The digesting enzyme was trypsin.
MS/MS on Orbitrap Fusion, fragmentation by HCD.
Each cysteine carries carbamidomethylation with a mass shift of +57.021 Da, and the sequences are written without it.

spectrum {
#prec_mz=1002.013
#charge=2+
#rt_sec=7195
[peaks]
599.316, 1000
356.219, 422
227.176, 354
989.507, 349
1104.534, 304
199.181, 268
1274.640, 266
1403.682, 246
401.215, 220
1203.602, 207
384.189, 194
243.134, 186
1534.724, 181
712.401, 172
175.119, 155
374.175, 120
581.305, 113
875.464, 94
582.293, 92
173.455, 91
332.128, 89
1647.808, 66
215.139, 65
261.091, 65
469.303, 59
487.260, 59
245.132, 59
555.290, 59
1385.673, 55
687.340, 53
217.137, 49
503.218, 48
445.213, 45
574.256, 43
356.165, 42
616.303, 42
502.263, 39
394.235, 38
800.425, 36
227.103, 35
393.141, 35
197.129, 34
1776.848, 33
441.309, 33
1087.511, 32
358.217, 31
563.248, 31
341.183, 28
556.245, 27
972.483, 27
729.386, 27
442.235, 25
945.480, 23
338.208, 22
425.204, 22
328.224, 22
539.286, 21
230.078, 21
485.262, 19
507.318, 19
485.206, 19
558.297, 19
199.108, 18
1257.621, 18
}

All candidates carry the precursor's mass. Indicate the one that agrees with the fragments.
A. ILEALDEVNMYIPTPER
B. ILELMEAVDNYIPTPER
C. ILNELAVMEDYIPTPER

B, namely ILELMEAVDNYIPTPER. Matched b and y ion counts: 11 for A, 20 for B and 9 for C.

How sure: 99%
Peak annotations: 175.119 = y1 | 199.108 = int(PT) | 199.181 = a2 | 215.139 = int(LE-CO) | 217.137 = int(LM-CO) | 227.103 = int(PE) | 227.176 = b2 | 230.078 = int(DN) | 243.134 = int(LE) | 245.132 = int(LM) | 261.091 = int(ME) | 328.224 = a3 | 332.128 = int(MEA) | 338.208 = b3-H2O | 356.165 = int(ELM-H2O) | 356.219 = b3 | 374.175 = int(ELM) | 384.189 = y3-NH3 | 393.141 = int(DNY) | 401.215 = y3 | 425.204 = int(PTPE) | 441.309 = a4 | 445.213 = int(LMEA) | 469.303 = b4 | 487.260 = int(LELM) | 502.263 = y4 | 503.218 = int(ELME) | 581.305 = y5-H2O | 582.293 = y5-NH3 | 599.316 = y5 | 712.401 = y6 | 729.386 = b6 | 800.425 = b7 | 875.464 = y7 | 945.480 = y16(2+) | 972.483 = y8-NH3 | 989.507 = y8 | 1087.511 = y9-NH3 | 1104.534 = y9 | 1203.602 = y10 | 1257.621 = y11-NH3 | 1274.640 = y11 | 1385.673 = y12-H2O | 1403.682 = y12 | 1534.724 = y13 | 1647.808 = y14 | 1776.848 = y15